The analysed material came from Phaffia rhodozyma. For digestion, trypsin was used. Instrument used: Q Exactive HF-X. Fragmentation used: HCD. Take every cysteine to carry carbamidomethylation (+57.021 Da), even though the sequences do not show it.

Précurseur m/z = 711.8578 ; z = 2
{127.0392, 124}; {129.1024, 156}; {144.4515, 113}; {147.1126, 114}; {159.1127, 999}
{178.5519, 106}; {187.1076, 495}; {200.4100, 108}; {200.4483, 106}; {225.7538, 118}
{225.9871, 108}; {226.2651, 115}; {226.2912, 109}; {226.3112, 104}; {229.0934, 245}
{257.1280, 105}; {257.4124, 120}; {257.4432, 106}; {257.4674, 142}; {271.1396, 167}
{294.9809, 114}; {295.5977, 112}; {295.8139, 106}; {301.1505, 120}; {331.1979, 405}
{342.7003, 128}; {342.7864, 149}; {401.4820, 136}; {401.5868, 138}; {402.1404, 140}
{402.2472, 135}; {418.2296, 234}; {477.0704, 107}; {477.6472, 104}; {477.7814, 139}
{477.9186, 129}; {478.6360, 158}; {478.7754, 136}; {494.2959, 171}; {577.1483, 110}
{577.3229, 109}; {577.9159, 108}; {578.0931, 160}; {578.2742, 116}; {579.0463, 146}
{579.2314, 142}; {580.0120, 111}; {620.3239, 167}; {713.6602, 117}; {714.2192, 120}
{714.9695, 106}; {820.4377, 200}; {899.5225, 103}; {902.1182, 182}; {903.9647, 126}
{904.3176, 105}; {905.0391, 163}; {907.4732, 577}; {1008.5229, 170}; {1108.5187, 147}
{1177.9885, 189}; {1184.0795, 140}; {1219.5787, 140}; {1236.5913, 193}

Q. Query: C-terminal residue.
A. Lysine, i.e. K.

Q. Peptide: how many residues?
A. A total of 14 residues.

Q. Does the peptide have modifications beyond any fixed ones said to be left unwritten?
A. No, there is none to report.

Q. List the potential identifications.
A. SVNNTSSLTTSPSK (confidence 99%)

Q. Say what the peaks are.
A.
y1-H2O	129.10
y1	147.11
a2	159.11
b2	187.11
b3	301.15
y3	331.20
y4	418.23
y6	620.32
y8	820.44
y9	907.47
y10	1008.52
y12-NH3	1219.58

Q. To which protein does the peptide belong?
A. Uncharacterized protein (A0A0F7SLB8), residues 748 to 761.

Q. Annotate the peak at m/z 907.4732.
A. Peak m/z 907.4732 -> y9: the last 9 residues (SSLTTSPSK), charge 1+.